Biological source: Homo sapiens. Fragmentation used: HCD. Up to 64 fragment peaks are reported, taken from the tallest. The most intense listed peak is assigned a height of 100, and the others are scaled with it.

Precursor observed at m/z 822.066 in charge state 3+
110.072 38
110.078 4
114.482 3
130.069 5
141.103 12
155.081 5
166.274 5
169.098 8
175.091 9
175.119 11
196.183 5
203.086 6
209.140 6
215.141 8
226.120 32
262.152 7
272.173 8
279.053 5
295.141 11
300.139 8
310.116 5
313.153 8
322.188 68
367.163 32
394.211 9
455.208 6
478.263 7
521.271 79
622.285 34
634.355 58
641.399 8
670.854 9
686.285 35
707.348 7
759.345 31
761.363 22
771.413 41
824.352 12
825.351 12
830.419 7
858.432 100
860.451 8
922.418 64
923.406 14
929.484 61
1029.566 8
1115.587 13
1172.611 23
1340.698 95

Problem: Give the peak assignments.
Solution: 175.119 y1 +R | 262.152 y2 +S | 521.271 y5 +GTT | 634.355 y6 +L | 771.413 y7 +H | 929.484 y9 +AS | 1115.587 y11 +SV | 1172.611 y12 +G | 1340.698 y14 +PA | 670.854 y14++ | 203.086 b2 +MA | 300.139 b3 +P | 759.345 b16-H2O++ | 175.091 a2 | 141.103 int(AP-CO) | 155.081 int(PG) | 169.098 int(AP) | 226.120 int(PAG) | 313.153 int(PAGS) | 367.163 int(PPGD) | 455.208 int(AM[Oxidation]HV) | 110.072 Imm-H

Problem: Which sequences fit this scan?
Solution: MAPPGDTAM[Oxidation]HVPAGSVASHLGTTSR
Estimated confidence: 0.85
Alternatives: M[Oxidation]APPGDTAMHVPAGSVASHLGTTSR (prob. 0.10)
The peaks do not settle the modification site.

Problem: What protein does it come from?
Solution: Tumor necrosis factor ligand superfamily member 8 (TNFSF8, P32971), residues 12 to 36.